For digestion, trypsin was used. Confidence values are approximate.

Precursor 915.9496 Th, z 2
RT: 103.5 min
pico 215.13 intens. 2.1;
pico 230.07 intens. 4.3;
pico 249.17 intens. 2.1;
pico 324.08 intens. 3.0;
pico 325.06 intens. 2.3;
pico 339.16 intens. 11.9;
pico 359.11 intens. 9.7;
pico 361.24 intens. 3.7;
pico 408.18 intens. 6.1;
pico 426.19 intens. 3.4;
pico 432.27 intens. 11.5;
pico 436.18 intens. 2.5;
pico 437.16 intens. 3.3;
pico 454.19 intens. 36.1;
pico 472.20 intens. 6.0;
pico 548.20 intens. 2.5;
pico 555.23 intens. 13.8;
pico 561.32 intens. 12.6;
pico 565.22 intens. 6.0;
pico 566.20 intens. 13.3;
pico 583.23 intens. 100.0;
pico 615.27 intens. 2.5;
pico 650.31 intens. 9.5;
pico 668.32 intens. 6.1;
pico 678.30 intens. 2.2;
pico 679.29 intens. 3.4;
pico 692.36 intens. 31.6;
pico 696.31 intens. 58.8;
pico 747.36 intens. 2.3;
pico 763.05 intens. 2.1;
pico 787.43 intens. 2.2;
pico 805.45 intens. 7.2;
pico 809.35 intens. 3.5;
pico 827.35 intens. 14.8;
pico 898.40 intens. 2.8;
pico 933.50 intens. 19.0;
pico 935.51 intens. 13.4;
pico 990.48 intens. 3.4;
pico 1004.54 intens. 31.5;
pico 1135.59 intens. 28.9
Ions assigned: y3 = 361.24; y4 = 432.27; y5 = 561.32; y6 = 692.36; y7 = 805.45; y8 = 933.50; y9 = 1004.54; y10 = 1135.59; b3 = 339.16; b4 = 454.19; b5 = 583.23; b6 = 696.31; b7 = 827.35; b8 = 898.40; y7-H2O = 787.43; b4-H2O = 436.18; b4-NH3 = 437.16; b5-H2O = 565.22; b5-NH3 = 566.20; b6-H2O = 678.30; b6-NH3 = 679.29; b7-H2O = 809.35; a4 = 426.19; a5 = 555.23; a6 = 668.32; INDE internal = 472.20
Ranking: {"[Gln->pyro-Glu]-QINDEIMAQIMEAITK": 0.99}
Modified residues: cyclisation to pyroglutamate on the N-terminus
Calculated mass: 1829.8903 Da
Mass error: -3.1 ppm
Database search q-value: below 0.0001
Observed mass: 1829.885 Da